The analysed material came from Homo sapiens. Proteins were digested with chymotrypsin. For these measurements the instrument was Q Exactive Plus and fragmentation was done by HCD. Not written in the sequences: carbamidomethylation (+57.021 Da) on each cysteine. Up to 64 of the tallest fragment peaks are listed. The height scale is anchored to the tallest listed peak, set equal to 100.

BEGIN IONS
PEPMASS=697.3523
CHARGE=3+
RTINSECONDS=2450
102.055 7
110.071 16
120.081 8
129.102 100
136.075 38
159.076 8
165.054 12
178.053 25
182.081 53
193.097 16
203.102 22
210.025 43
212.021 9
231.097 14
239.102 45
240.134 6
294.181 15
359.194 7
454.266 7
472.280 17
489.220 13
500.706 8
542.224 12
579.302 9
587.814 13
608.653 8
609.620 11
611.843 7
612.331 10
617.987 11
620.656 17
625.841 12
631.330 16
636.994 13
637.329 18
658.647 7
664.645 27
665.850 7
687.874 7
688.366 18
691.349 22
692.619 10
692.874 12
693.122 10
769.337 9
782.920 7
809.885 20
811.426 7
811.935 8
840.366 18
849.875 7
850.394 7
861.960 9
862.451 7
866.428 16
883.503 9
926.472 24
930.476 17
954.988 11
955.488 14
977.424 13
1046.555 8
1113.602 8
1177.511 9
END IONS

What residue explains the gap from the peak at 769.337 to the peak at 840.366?
gap=71.029; residue=alanine (A); residue mass=71.037

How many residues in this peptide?
Length: 19 residues.

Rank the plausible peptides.
TEKLKEAIAEHAKDTGEGY
Confidence: 99%

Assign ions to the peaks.
102.055: immonium E, 110.071: immonium H, 136.075: immonium Y, 159.076: TG internal, 182.081: y1, 203.102: a2, 231.097: b2, 239.102: y2, 359.194: b3, 454.266: b4-H2O, 472.280: b4, 489.220: y9++, 620.656: y17+++, 625.841: b11++, 691.349: p-H2O+++, 769.337: y7, 782.920: b14++, 809.885: y15++, 840.366: y8, 861.960: b16++, 866.428: y16++, 926.472: b17++, 930.476: y17++, 954.988: b18++, 955.488: b18++ iso1, 977.424: y9, 1113.602: b10, 1177.511: y11